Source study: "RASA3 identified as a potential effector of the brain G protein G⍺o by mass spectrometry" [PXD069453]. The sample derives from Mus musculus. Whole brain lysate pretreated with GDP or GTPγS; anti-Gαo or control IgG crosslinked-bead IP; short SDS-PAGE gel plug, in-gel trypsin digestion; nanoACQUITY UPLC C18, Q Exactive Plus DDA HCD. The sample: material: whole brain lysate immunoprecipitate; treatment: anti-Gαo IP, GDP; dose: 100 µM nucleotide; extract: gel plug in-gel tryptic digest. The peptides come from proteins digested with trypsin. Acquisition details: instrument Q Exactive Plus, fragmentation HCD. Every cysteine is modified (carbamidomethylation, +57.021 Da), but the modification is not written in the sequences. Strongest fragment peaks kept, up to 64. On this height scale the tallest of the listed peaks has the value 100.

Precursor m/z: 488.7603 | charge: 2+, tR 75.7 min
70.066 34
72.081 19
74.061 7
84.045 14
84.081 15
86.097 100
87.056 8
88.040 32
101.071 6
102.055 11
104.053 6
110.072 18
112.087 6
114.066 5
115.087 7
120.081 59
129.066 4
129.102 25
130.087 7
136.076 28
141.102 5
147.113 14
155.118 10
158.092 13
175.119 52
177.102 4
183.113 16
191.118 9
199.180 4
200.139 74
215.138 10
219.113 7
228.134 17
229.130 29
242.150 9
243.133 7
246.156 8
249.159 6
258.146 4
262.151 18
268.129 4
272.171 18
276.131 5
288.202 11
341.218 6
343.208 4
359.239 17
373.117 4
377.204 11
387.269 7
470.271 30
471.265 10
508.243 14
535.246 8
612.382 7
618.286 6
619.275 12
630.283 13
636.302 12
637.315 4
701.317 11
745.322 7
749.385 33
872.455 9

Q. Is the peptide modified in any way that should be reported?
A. Modifications to report: none.

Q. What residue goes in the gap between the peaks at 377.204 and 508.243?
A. Here the gap is 131.039, a match for methionine (M) with its residue mass of 131.040.

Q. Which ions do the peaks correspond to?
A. 147.113 is y(1)+; 377.204 is y(3)+; 508.243 is y(4)+; 636.302 is y(5)+; 749.385 is y(6)+; 228.134 is b(2)+; 341.218 is b(3)+; 129.102 is y(1)-H2O+; 130.087 is y(1)-NH3+; 258.146 is y(2)-H2O+; 618.286 is y(5)-H2O+; 619.275 is y(5)-NH3+; 87.056 is a(1)+; 200.139 is a(2)+; 74.061 is immonium T; 84.045 is immonium E-H2O; 84.081 is immonium K-NH3; 86.097 is immonium L/I; 101.071 is immonium Q; 102.055 is immonium E; 104.053 is immonium M

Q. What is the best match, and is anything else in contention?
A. NLLQMTEK
Est. probability: 0.99